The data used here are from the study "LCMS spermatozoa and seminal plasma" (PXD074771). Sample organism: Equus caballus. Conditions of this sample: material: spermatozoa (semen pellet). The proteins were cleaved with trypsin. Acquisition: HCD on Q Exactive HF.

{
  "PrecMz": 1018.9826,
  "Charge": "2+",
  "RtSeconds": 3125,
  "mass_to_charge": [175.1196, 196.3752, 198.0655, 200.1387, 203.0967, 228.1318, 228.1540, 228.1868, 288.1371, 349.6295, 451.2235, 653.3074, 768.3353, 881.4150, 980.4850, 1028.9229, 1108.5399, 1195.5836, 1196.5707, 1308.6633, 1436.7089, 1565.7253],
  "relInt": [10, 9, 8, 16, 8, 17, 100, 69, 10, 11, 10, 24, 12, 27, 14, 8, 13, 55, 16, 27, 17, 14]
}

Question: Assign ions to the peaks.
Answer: {"1195.58": "y10", "881.42": "y7", "1308.66": "y11", "653.31": "y5", "228.13": "b2", "1436.71": "y12", "200.14": "a2", "980.49": "y8", "1108.54": "y9", "768.34": "y6", "451.22": "y3", "175.12": "y1"}

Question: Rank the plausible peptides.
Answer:
- NLDEEQLSQVLDAMFER, very strong, 99%

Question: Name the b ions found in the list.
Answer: b2.